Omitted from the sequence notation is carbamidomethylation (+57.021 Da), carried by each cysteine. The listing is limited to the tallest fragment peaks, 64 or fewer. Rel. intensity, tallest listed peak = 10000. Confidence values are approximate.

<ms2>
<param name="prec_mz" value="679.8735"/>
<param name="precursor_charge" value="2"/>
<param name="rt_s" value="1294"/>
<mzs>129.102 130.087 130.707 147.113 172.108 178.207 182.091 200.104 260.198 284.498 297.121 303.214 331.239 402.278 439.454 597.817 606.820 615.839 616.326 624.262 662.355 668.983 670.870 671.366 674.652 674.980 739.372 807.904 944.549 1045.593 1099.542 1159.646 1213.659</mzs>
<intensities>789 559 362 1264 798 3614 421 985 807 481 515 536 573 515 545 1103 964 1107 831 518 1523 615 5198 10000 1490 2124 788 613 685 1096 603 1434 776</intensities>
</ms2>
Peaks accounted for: 147.113 [y1] | 260.198 [y2] | 331.239 [y3] | 402.278 [y4] | 944.549 [y8] | 1045.593 [y9] | 1159.646 [y10] | 615.839 [y11++] | 200.104 [b2] | 1099.542 [b10] | 606.820 [b11++] | 129.102 [y1-H2O] | 130.087 [y1-NH3] | 1213.659 [y11-NH3] | 182.091 [b2-H2O] | 297.121 [b3-NH3] | 597.817 [b11-H2O++] | 172.108 [a2] | 670.870 [precursor-H2O++] | 671.366 [precursor-NH3++]
Candidate sequences:
1. QANTEERKAALK, 99%
Chemical formula: C56H99N19O20
Monoisotopic mass: 1357.7314 Da

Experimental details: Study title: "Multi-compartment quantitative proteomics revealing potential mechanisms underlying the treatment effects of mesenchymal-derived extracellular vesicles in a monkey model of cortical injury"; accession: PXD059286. Sample origin: Macaca mulatta. The sample: material: depleted plasma; health: cortical injury of primary motor cortex; time: 14 days after injury (before second infusion). The digestion used trypsin. MS/MS on Orbitrap Fusion Lumos, fragmentation by HCD.